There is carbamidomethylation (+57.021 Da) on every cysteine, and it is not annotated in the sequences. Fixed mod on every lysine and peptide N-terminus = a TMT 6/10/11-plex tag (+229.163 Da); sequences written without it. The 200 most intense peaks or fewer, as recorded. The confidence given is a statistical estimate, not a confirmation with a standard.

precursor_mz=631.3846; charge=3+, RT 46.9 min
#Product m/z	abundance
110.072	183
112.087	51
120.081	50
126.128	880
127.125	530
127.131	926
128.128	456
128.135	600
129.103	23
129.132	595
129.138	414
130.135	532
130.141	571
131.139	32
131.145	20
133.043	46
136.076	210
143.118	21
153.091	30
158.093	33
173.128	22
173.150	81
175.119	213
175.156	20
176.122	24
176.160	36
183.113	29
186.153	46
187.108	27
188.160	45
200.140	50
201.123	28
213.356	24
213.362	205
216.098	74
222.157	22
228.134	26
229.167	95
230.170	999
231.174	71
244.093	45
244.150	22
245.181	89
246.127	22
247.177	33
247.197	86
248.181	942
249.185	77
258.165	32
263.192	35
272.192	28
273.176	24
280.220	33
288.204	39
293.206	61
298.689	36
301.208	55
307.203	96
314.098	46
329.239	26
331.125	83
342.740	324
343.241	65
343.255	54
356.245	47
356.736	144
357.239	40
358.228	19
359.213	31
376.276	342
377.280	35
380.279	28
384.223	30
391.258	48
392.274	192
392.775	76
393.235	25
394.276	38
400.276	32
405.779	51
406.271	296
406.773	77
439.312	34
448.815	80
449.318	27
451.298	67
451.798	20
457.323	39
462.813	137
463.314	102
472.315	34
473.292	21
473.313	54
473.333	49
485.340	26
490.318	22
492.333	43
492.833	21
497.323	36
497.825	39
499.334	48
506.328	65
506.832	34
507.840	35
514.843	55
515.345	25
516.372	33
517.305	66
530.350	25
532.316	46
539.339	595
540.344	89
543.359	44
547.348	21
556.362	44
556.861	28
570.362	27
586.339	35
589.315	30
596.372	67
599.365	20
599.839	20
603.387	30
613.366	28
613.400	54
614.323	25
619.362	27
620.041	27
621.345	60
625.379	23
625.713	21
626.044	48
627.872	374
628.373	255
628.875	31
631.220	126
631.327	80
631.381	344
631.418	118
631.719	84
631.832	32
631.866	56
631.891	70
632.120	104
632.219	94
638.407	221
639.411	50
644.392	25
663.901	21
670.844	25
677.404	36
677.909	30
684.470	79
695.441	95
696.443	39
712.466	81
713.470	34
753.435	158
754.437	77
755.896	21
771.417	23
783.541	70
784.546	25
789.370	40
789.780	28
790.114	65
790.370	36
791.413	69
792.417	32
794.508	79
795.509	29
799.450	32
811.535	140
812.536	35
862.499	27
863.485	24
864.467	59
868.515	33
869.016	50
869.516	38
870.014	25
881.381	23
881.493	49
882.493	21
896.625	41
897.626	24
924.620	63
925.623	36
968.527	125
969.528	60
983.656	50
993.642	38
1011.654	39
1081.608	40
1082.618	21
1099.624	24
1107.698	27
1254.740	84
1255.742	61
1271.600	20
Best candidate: RVQVVLSQDVYK
Probability correct: 99%
Mods: only the fixed ones
Chemical formula: C80[13C]8H148N20[15N]2O23
Monoisotopic mass: 1891.1297 Da
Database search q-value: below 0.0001
Precursor neutral mass: 1891.132 Da
Peak labels: 230.17 (tag ion), 127.13 (tag reporter), 126.13 (tag reporter), 128.14 (tag reporter), 539.34 (y2+), 129.13 (tag reporter), 130.14 (tag reporter), 130.14 (tag reporter), 127.13 (tag reporter), 128.13 (tag reporter), 129.14 (tag reporter), 627.87 (b9++), 631.38 (p+++), 376.28 (y1+), 406.27 (b5++), 628.37 (b9++ 13C), 638.41 (y3+), 136.08 (immonium Y), 753.44 (y4+), 356.74 (b4++), 811.54 (b5+), 462.81 (b6++), 968.53 (y6+), 463.31 (b6++ 13C), 307.20 (b3++), 695.44 (b4-NH3+), 540.34 (y2+ 13C), 1254.74 (b9+), 631.72 (p+++ 13C), 331.13 (internal SQD), 712.47 (b4+), 794.51 (b5-NH3+), 684.47 (a4+), 406.77 (b5++ 13C), 754.44 (y4+ 13C), 231.17 (tag ion 13C), 783.54 (a5+), 596.37 (b3-NH3+), 506.33 (b7++), 924.62 (b6+), 1255.74 (b9+ 13C), 969.53 (y6+ 13C), 864.47 (y5-NH3+), 613.40 (b3+), 112.09 (immonium R-NH3), 983.66 (a7+), 639.41 (y3+ 13C), 881.49 (y5+), 896.63 (a6+), 357.24 (b4++ 13C), 1081.61 (y7+), 696.44 (b4-NH3+ 13C), 497.83 (b7-H2O++ 13C), 1011.65 (b7+), 993.64 (b7-H2O+), 925.62 (b6+ 13C), 298.69 (b3-NH3++), 497.32 (b7-H2O++), 677.40 (b10++), 812.54 (b5+ 13C), 377.28 (y1+ 13C), 713.47 (b4+ 13C), 506.83 (b7++ 13C), 131.14 (tag reporter), 628.88 (b9++ 13C2), 677.91 (b10++ 13C), 795.51 (b5-NH3+ 13C), 570.36 (b8++), 619.36 (b9-NH3++), 485.34 (b2+), 784.55 (a5+ 13C), 897.63 (a6+ 13C), 863.49 (y5-H2O+), 625.38 (p-H2O+++), 625.71 (p-H2O+++ 13C), 882.49 (y5+ 13C), 1082.62 (y7+ 13C), 131.15 (tag reporter)

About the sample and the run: Organism: Synechococcus elongatus PCC 7942 = FACHB-805. Recorded for this sample: strain: PCC 7942; method: TMT labelling, nanoLC-MS/MS Q Exactive HF-X, HCD DDA; mixed conditions: uninduced, 2 h induced, 4 h induced degron system (3 replicates each). Peptides were generated by digestion with trypsin.